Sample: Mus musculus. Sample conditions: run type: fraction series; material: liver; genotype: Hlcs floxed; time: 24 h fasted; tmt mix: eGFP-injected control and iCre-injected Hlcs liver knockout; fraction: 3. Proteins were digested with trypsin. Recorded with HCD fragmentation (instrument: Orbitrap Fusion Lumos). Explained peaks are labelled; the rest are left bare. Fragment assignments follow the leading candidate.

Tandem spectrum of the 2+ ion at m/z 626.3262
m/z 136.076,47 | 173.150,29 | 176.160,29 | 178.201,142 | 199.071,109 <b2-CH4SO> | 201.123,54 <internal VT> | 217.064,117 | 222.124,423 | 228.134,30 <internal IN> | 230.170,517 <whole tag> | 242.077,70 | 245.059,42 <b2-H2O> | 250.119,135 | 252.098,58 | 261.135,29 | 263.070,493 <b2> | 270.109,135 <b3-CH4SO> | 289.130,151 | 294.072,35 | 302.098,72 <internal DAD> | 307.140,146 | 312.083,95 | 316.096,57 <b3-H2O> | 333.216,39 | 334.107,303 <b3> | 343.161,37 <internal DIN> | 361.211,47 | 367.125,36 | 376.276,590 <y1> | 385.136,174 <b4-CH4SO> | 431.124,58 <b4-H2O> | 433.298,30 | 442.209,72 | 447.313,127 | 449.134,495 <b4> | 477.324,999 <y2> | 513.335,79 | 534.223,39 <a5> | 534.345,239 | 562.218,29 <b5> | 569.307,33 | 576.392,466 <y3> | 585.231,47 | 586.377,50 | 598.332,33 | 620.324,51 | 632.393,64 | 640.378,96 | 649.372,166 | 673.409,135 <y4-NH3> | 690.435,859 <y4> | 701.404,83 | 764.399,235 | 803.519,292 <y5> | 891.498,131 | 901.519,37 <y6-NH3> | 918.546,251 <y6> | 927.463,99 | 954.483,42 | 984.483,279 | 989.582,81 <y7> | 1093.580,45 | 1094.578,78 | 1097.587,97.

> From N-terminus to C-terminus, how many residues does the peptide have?
Residue count: 9.

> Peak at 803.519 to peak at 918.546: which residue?
The step is 115.027; aspartate (D) has residue mass 115.027 and matches it.

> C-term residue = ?
Lysine, written K.

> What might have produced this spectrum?
M(+15.99)DADINVTK(+229.16)
ID confidence: firm, 99%